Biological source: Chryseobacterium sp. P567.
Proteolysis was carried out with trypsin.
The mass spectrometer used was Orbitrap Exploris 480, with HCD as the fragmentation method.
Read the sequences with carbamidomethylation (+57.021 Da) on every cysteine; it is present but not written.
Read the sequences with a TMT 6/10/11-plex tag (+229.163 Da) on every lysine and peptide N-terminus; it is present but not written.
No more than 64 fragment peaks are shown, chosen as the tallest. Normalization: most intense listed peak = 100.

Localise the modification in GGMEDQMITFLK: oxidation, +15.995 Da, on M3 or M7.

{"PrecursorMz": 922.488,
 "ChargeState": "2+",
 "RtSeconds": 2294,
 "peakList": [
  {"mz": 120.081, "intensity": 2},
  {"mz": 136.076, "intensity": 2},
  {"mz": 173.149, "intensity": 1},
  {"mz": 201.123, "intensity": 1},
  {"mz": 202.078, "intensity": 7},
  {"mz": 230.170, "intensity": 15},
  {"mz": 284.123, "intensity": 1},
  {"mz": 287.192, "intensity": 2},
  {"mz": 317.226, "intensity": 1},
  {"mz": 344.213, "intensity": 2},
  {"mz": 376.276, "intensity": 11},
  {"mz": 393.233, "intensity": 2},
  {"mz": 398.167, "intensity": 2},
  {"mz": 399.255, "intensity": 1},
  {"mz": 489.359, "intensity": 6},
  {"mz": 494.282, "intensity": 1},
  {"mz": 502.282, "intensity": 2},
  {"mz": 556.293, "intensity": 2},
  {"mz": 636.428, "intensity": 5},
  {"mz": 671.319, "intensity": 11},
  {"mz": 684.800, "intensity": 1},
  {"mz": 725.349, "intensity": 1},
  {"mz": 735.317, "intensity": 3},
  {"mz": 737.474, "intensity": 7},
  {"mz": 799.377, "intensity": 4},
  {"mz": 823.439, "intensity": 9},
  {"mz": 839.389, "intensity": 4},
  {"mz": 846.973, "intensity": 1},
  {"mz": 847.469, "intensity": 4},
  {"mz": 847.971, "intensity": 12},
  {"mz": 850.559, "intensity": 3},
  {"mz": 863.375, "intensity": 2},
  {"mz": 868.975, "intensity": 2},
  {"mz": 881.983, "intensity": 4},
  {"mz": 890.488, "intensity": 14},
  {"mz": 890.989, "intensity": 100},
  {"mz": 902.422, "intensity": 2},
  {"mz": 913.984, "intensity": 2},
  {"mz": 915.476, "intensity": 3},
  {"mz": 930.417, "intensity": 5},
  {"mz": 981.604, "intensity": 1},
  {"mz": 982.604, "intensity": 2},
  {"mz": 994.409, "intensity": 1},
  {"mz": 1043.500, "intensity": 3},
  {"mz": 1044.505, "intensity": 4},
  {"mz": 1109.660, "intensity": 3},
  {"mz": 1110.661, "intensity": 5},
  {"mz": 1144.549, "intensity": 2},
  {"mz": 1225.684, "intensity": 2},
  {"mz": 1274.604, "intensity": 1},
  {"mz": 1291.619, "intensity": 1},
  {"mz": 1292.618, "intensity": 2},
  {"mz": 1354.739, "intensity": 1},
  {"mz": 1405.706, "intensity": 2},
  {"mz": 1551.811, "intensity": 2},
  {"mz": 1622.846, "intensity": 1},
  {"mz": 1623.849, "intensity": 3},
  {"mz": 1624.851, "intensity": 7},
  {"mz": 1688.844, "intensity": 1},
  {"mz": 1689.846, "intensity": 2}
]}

Putting the modification on M3 matches b5 at 735.317, b6 at 863.375 and y7 at 1109.660; putting it on M7 does not. The peptide is GGM(ox)EDQMITFLK; the site is M3.

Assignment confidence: 99%
Identified fragments:
ion	m/z
immonium F	120.08
whole tag	230.17
b1	287.19
b2	344.21
y1	376.28
y2	489.36
b4-CH4SO	556.29
y3	636.43
b5-CH4SO	671.32
b5	735.32
y4	737.47
b6-CH4SO	799.38
y5	850.56
b6	863.38
p-CH4SO++	890.49
b7-CH4SO	930.42
y6	981.60
b7	994.41
b8-CH4SO	1043.50
b8-CH4SO isotope	1044.51
y7	1109.66
b9-CH4SO	1144.55
b10-CH4SO	1291.62
b10-CH4SO isotope	1292.62